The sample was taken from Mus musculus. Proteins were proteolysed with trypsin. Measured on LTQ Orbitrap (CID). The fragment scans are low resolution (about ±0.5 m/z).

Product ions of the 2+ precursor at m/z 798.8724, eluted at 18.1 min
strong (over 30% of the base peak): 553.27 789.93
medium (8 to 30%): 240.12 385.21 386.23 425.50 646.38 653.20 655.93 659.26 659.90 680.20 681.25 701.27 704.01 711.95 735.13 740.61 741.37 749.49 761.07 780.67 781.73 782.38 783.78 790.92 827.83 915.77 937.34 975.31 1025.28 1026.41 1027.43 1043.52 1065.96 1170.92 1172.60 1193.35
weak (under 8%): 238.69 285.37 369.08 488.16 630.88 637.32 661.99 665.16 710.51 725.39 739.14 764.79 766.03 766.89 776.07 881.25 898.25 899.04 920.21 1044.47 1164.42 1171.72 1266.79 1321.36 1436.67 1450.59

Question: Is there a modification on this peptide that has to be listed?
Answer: Yes, report carbamylation on the N-terminus.

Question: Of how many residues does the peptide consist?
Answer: Peptide length = 12 residues.

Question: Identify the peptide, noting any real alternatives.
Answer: (+43.01)-MNHQQQQQQQQK
Assignment confidence: probable

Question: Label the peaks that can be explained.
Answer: 789.93 = precursor-H2O++; 711.95 = y11++; 1043.52 = y8; 659.26 = y5; 386.23 = y3-NH3; 385.21 = y3-H2O; 1450.59 = b11; 1044.47 = y8 M+1; 920.21 = b7-H2O; 665.16 = b5-NH3

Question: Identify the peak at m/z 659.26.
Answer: The peak at m/z 659.26 is y5: the last 5 residues (QQQQK), charge 1+.

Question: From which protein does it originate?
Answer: Ubiquitin carboxyl-terminal hydrolase 7 (Usp7, Q6A4J8), residues 1 to 12.

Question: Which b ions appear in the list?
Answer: b11.

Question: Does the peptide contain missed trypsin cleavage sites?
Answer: It has none.